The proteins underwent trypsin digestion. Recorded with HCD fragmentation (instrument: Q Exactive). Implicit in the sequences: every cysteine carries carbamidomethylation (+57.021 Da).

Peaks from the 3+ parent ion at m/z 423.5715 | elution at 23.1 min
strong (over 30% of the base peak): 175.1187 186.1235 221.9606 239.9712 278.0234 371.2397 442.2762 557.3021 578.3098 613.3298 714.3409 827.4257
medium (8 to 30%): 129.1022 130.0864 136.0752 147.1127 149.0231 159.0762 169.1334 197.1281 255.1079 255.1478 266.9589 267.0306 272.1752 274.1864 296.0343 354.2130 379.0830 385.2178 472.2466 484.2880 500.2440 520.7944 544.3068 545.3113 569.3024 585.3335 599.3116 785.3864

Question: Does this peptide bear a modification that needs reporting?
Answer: None to report.

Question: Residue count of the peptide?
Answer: Length: 11 residues.

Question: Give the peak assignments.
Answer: 175.1187 is y1 +R, 274.1864 is y2 +V, 371.2397 is y3 +P, 186.1235 is y3^2+, 442.2762 is y4 +A, 557.3021 is y5 +D, 520.7944 is y9^2+, 578.3098 is y10^2+ +D, 385.2178 is b3 +IDR, 484.2880 is b4 +V, 613.3298 is b5 +E, 827.4257 is b7 +VD, 354.2130 is y3-17, 569.3024 is y10-18^2+, 585.3335 is a5, 169.1334 is PV-28 internal, 197.1281 is PV internal, 500.2440 is DRVE internal

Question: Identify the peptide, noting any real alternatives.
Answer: IDRVEVDAPVR
ID confidence: firm, 99%

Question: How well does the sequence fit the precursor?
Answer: Calc. m/z 423.5701, error +3.3 ppm.

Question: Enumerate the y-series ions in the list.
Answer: y1, y2, y3, y4, y5, y9 and y10.

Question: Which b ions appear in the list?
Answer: b3, b4, b5 and b7.

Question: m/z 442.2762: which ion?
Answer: m/z 442.2762 is due to y4, that is, the last 4 residues (APVR), charge 1+.